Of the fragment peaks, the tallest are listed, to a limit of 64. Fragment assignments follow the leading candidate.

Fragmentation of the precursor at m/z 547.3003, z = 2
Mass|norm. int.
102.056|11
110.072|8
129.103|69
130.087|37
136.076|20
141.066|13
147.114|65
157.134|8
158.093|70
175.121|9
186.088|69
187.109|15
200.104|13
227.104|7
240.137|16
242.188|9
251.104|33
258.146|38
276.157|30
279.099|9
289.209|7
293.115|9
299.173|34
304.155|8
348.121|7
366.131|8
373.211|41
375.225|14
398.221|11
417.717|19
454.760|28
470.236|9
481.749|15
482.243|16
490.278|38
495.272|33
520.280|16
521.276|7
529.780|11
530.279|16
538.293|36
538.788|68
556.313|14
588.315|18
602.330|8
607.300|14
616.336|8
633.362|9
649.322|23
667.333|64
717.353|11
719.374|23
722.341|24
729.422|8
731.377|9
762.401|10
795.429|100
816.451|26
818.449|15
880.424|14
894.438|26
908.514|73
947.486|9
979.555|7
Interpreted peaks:
- 147.114: y(1) +K
- 276.157: y(2) +E
- 375.225: y(3) +V
- 538.293: y(4) +Y
- 667.333: y(5) +E
- 795.429: y(6) +K
- 398.221: y(6)^2+
- 908.514: y(7) +L
- 454.760: y(7)^2+
- 979.555: y(8) +A
- 490.278: y(8)^2+
- 186.088: b(2) +NA
- 299.173: b(3) +L
- 556.313: b(5) +KE
- 719.374: b(6) +Y
- 818.449: b(7) +V
- 947.486: b(8) +E
- 129.103: y(1)-18
- 130.087: y(1)-17
- 258.146: y(2)-18
- 520.280: y(4)-18
- 649.322: y(5)-18
- 158.093: a(2)
- 538.788: parent-17^2+
- 242.188: internal-LK
- 293.115: internal-EY
- 102.056: E immonium
- 136.076: Y immonium
Top candidate: NALKEYVEK
Certainty: 0.99
Mods: none; Theoretical neutral mass: 1092.5815 Da; Explained intensity: 66%; Precursor neutral mass: 1092.586 Da; Order not shown by the fragments: none

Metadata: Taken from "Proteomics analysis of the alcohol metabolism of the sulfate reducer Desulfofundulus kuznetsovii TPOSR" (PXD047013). The sample derives from Desulfofundulus sp. TPOSR. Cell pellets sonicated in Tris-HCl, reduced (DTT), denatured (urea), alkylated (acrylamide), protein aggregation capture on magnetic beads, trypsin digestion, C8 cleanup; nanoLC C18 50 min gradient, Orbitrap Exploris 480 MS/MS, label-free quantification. Experimental condition: strain: TPOSR (DSM 110707); genome: GCF_011393055.1; material: cells; treatment: methanol (20 mM) as electron donor; time: mid-exponential phase. The peptides result from digestion with trypsin. The fragmentation method was HCD, and the measurements were made on Orbitrap Exploris 480.